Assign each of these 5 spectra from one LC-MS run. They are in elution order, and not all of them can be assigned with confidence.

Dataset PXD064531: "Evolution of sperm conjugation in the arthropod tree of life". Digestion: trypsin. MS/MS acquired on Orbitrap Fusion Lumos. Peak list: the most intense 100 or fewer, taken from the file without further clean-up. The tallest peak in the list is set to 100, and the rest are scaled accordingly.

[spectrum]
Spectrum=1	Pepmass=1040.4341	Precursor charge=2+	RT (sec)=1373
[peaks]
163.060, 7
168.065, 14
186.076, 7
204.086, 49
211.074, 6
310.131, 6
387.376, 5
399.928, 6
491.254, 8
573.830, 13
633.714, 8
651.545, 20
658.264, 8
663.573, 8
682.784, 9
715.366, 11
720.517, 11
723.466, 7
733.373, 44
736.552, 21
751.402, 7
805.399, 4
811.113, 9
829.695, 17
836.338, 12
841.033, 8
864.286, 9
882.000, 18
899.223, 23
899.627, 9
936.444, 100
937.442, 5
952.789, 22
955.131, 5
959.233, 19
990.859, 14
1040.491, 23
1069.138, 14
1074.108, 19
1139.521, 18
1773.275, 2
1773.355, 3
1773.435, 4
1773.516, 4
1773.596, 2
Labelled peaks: nothing assigned
Candidate peptides: unknown

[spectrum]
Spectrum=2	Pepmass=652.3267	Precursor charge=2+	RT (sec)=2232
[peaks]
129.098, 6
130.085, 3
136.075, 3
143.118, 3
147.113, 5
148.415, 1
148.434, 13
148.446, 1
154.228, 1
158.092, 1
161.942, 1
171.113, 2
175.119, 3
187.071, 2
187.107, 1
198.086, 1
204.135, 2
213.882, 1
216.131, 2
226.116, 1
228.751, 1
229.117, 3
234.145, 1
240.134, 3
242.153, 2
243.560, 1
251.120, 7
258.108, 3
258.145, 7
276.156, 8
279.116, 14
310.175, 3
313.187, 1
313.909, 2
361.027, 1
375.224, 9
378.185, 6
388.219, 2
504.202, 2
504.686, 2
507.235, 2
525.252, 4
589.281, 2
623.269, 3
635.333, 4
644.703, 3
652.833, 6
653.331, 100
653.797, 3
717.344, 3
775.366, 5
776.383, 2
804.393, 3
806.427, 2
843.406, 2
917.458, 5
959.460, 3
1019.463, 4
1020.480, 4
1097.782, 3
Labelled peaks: nothing assigned
Candidate peptides: no reliable match

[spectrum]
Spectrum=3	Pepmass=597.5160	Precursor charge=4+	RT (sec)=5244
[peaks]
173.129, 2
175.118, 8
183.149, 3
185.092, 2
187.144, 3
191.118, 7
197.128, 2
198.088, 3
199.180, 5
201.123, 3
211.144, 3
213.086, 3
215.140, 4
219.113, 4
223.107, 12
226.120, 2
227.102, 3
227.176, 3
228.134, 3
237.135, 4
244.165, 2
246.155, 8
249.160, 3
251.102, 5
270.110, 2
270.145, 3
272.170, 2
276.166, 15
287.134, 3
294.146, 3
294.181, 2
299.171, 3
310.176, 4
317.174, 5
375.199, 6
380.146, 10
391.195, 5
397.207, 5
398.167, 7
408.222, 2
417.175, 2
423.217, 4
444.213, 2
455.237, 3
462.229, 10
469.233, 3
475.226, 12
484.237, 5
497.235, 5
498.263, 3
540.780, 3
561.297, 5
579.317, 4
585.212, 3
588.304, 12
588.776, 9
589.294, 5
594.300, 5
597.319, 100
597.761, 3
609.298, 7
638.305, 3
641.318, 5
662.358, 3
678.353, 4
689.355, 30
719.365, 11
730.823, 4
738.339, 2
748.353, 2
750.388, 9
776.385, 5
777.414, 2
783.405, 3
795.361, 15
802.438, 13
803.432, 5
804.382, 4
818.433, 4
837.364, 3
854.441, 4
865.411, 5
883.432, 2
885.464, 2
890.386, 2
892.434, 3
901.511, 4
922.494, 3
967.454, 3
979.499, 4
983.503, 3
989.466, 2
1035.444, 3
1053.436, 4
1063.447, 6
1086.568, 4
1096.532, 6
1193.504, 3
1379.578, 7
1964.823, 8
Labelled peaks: nothing assigned
Candidate peptides: none found

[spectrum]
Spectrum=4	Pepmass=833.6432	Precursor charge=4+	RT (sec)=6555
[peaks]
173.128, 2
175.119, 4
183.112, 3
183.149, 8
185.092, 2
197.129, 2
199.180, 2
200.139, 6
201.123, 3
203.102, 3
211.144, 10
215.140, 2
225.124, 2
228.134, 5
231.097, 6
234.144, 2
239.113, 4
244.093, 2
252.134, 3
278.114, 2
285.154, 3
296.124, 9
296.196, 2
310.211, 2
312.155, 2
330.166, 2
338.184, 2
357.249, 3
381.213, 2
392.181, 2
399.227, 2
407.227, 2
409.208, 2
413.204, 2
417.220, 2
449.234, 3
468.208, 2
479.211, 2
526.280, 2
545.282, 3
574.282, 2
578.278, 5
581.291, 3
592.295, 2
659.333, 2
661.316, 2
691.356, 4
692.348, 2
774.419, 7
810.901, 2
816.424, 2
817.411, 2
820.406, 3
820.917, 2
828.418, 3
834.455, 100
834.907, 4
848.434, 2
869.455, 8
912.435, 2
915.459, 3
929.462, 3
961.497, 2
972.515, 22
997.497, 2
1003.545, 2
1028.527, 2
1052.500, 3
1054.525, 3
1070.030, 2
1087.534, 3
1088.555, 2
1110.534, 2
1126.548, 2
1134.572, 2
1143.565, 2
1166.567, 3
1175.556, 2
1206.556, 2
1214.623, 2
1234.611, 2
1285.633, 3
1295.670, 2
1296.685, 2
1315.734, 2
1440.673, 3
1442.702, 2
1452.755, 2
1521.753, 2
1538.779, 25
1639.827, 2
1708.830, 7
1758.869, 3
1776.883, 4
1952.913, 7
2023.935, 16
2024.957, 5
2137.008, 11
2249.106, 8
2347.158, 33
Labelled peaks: nothing assigned
Candidate peptides: no peptide assigned

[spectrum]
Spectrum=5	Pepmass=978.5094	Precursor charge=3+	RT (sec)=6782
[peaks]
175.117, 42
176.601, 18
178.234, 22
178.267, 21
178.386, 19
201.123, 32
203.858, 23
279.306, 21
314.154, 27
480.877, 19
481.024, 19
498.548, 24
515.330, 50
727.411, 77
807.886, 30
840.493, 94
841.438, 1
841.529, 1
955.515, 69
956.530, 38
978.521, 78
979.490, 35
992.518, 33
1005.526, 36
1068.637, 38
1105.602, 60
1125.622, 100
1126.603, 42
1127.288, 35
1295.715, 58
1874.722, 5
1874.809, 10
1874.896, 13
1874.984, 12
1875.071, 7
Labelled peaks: nothing assigned
Candidate peptides: no reliable match